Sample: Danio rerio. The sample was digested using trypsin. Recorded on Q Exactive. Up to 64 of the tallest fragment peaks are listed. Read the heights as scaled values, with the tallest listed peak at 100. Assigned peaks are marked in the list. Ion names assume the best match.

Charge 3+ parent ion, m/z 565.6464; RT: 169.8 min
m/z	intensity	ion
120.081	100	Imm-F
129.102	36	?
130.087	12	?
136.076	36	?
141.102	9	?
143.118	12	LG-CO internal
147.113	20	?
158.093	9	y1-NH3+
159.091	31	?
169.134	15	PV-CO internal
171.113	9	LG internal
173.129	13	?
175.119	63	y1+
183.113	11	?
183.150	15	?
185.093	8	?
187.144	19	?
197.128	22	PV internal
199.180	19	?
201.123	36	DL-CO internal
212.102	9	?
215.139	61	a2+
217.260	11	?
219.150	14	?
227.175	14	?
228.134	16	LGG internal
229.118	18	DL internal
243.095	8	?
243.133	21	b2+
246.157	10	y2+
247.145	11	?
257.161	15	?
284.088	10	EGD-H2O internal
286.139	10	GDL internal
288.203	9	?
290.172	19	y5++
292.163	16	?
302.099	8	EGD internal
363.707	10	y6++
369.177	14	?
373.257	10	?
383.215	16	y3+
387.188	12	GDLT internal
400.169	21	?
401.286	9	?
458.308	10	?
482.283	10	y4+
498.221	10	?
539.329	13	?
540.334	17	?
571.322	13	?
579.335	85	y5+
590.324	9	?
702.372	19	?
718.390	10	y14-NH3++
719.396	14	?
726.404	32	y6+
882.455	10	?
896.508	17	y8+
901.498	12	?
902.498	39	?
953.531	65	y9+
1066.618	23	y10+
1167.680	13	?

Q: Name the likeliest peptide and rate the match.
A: IEGDLTLGGLFPVHAR
How sure: firm, 99%